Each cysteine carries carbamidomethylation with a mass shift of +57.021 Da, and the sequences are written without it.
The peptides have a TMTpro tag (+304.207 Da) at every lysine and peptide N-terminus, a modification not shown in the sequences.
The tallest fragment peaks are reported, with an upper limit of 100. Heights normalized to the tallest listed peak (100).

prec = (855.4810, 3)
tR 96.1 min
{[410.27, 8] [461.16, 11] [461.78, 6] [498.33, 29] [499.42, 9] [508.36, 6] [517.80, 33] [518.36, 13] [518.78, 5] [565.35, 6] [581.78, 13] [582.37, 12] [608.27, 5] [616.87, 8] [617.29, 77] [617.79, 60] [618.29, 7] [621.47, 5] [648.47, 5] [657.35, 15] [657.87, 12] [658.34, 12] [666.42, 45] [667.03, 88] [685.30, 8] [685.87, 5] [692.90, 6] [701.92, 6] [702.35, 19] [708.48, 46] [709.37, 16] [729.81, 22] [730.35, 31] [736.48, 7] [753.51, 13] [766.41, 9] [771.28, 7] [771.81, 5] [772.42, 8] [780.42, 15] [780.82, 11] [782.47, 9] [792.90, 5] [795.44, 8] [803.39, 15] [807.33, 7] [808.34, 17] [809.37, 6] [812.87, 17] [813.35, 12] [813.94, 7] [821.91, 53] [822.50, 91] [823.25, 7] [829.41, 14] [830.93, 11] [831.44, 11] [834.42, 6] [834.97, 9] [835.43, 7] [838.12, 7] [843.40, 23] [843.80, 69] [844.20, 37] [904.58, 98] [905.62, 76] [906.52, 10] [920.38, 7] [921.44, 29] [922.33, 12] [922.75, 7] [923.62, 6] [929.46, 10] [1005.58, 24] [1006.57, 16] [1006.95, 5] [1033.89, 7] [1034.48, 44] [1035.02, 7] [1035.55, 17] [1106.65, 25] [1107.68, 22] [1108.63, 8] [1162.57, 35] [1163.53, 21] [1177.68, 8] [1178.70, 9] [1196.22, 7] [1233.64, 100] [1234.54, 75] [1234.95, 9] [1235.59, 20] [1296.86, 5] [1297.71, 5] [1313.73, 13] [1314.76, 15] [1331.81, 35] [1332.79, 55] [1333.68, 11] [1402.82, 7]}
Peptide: SGDDELLQAPGATTPVPLPLLR 0.99
PTMs: only the fixed ones; Error: +1.2 ppm; Matched intensity: 49%; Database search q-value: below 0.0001; Protein: Ferredoxin (KY5_1451, A0A291Q440); Location: 50-71; Protein's organism: Streptomyces formicae; Observed mass: 2563.421 Da
Peaks accounted for:
498.33,y4
708.48,y6 +PL
904.58,y8 +PV
1005.58,y9 +T
1106.65,y10 +T
1177.68,y11 +A
617.79,y12++ +G
1331.81,y13 +P
666.42,y13++
1402.82,y14 +A
702.35,y14++
766.41,y15++ +Q
822.50,y16++ +L
808.34,b5
921.44,b6 +L
1034.48,b7 +L
1162.57,b8 +Q
1233.64,b9 +A
730.35,b12++ +PGA
780.42,b13++ +T
830.93,b14++ +T
929.46,b16++ +PV
1314.76,y13-NH3
692.90,y14-H2O++
685.30,b11-H2O++
1313.73,y13-H2O or b10-NH3
499.42,y4 isotope
709.37,y6 isotope
809.37,b5 isotope
922.33,b6 isotope
1107.68,y10 isotope
1163.53,b8 isotope
1234.54,b9 isotope

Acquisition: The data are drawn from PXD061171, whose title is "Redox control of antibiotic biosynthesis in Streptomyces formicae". Source organism: Streptomyces formicae. Recorded for this sample: material: whole-cell biomass; medium: SFM agar; time: 5 days growth. Protease for the digest: trypsin. Instrument: Orbitrap Eclipse; fragmentation: CID. Fragments were measured at unit resolution, so match them within 0.5 m/z.